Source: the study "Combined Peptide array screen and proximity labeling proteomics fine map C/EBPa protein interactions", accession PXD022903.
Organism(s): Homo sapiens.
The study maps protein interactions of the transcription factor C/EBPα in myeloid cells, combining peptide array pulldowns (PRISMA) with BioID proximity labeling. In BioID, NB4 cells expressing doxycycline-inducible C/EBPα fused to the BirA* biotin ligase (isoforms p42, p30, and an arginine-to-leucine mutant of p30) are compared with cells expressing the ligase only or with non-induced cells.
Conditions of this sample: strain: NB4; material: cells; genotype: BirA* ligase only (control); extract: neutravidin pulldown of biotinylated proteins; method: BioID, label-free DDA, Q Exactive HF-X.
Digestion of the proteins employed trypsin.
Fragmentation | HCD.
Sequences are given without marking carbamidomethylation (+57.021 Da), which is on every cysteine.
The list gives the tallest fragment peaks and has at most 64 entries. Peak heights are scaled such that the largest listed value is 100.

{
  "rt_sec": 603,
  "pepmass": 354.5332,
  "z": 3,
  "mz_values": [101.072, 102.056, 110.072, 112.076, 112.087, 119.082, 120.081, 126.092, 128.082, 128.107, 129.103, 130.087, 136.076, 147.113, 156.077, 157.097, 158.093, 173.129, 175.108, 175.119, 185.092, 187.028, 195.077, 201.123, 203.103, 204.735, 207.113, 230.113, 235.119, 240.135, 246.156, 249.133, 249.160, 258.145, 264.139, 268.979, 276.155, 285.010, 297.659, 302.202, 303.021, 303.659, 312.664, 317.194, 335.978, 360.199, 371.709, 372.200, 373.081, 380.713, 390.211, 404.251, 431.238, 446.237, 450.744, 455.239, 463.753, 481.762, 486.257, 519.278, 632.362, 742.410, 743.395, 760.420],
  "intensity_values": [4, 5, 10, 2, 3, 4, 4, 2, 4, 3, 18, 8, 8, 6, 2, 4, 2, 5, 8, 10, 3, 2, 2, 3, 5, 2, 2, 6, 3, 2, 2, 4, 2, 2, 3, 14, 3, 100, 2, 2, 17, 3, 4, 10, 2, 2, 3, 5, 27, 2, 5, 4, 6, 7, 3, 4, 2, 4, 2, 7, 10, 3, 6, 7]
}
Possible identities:
1. VTTQIDKEK (confidence 99%)
Formula: C45H80N12O17
Error: +1.3 ppm
Share of listed intensity explained: 26%
Cleavages seen: 8 of 8
Source protein: STE20-like serine/threonine-protein kinase (SLK, Q9H2G2)
Location: 675-683
Organism: Homo sapiens
Observed mass: 1060.578 Da
Order not fixed by the main ion series: none
Peak identities:
ion	m/z
y1	147.113
y2	276.155
y3	404.251
y4	519.278
y5	632.362
y6	760.420
y6++	380.713
y7++	431.238
y8++	481.762
b2	201.123
y1-H2O	129.103
y1-NH3	130.087
y2-H2O	258.145
y6-H2O	742.410
y6-NH3	743.395
y6-H2O++	371.709
y6-NH3++	372.200
a2	173.129
immonium Q	101.072
immonium E	102.056